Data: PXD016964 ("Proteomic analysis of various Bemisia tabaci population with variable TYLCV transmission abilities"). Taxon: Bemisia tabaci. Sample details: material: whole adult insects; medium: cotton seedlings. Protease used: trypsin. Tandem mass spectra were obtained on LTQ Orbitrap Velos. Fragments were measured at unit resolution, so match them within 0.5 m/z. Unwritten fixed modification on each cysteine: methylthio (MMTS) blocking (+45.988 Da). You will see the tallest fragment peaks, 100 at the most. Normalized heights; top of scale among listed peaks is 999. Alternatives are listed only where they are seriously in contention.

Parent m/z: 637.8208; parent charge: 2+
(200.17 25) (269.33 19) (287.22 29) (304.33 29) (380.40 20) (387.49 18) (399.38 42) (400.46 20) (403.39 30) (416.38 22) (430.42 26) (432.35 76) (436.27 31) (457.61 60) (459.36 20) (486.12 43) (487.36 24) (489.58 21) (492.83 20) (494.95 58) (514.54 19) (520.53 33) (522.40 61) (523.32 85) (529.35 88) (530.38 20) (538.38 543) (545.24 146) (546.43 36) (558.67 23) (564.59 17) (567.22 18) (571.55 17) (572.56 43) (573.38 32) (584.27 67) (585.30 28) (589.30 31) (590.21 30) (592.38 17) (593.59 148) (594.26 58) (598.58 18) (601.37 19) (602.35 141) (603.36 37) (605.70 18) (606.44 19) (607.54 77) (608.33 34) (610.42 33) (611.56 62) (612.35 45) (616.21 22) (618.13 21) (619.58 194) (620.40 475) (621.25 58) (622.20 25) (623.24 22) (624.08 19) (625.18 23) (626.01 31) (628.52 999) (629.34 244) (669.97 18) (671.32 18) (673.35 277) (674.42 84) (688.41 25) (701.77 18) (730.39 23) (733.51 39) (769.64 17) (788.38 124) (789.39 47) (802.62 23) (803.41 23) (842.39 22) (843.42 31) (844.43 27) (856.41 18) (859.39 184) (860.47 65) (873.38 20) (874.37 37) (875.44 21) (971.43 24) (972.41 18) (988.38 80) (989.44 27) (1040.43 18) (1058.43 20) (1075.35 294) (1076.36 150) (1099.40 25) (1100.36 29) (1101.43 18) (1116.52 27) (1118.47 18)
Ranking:
- AQSEADKLQER (prob. 99%)
Formula: C51H87N17O21 | Mass error: +0.6 ppm | Matched intensity: 53% | Bonds covered: 8 of 10 | Order not fixed by the main ion series: A1-Q2, Q9-E10
Peak identities:
| m/z | ion |
|---|---|
| 200.17 | b2 |
| 432.35 | y3 |
| 529.35 | y9-H2O++ |
| 538.38 | y9++ |
| 545.24 | y4 |
| 546.43 | y4 M+1 |
| 584.27 | b6-H2O |
| 602.35 | y10++ or b6 |
| 628.52 | precursor-H2O++ |
| 673.35 | y5 |
| 674.42 | y5 M+1 |
| 730.39 | b7 |
| 788.38 | y6 |
| 789.39 | y6 M+1 |
| 842.39 | y7-NH3 |
| 843.42 | b8 |
| 859.39 | y7 |
| 860.47 | y7 M+1 |
| 988.38 | y8 |
| 989.44 | y8 M+1 |
| 1058.43 | y9-NH3 |
| 1075.35 | y9 |
| 1076.36 | y9 M+1 |
| 1100.36 | b10 |
| 1101.43 | b10 M+1 |